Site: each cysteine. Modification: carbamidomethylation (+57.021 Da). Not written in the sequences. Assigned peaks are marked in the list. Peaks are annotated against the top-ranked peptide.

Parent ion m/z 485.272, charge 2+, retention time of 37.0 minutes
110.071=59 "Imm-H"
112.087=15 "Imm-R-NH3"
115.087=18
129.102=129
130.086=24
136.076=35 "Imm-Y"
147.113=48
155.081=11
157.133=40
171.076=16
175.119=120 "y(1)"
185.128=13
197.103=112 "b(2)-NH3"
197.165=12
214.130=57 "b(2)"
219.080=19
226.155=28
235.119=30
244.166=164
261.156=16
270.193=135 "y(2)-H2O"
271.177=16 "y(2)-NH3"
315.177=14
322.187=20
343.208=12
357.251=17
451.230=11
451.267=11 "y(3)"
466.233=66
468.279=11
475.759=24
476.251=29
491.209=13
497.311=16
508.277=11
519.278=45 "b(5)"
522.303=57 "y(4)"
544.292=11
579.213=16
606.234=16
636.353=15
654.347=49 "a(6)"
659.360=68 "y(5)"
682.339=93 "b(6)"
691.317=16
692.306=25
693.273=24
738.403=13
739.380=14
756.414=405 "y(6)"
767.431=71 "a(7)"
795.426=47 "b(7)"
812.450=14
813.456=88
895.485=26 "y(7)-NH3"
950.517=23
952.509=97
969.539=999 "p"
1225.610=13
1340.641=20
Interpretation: GRPHAYIR
Match probability: 50%
Next best: GRPHAYLR (prob. 50%)

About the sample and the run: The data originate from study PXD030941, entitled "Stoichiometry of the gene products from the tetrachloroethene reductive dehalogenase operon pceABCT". The peptides result from digestion with trypsin. Recorded on Orbitrap Exploris 480.